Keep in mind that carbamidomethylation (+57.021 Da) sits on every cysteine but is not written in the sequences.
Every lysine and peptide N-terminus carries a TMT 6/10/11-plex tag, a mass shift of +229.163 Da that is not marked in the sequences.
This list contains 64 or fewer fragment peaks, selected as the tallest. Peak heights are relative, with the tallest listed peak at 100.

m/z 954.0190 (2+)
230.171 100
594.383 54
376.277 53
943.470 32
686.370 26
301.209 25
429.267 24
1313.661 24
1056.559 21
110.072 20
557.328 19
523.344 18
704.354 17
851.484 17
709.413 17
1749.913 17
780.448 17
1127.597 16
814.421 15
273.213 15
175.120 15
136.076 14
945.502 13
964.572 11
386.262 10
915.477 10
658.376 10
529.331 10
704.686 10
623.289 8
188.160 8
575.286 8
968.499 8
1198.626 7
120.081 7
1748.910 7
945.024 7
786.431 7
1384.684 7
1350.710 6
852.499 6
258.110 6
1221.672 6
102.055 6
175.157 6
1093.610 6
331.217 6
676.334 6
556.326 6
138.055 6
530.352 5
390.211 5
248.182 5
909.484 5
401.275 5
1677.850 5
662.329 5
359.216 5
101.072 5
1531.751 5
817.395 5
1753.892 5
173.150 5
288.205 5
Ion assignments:
376.277 y1
523.344 y2
594.383 y3
709.413 y4
780.448 y5
851.484 y6
964.572 y7
1093.610 y8
1221.672 y9
1350.710 y10
301.209 b1
429.267 b2
557.328 b3
686.370 b4
814.421 b5
943.470 b6
1056.559 b7
1127.597 b8
1198.626 b9
1313.661 b10
1384.684 b11
1531.751 b12
273.213 a1
401.275 a2
529.331 a3
658.376 a4
786.431 a5
915.477 a6
945.024 prec-H2O^2+
945.502 prec-NH3^2+
258.110 internal-QE
101.072 immonium Q
102.055 immonium E
120.081 immonium F
230.171 cleaved tag
Putative IDs:
#1 AQQEQELAADAFK - 99%
Formula: C78[13C]8H137N19[15N]2O27
Calculated monoisotopic mass: 1906.0202 Da
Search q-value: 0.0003
Species: Homo sapiens
Observed mass: 1906.023 Da
Residues the ladder does not order: none

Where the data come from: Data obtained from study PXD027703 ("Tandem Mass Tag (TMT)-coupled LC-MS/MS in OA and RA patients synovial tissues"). Sample from Homo sapiens. Experimental condition: run type: fraction series; material: synovial tissue; mixed groups: rheumatoid arthritis pools and osteoarthritis pools; extract: high pH reversed-phase peptide fraction. Digestion of the proteins employed trypsin. Setup: Q Exactive, HCD.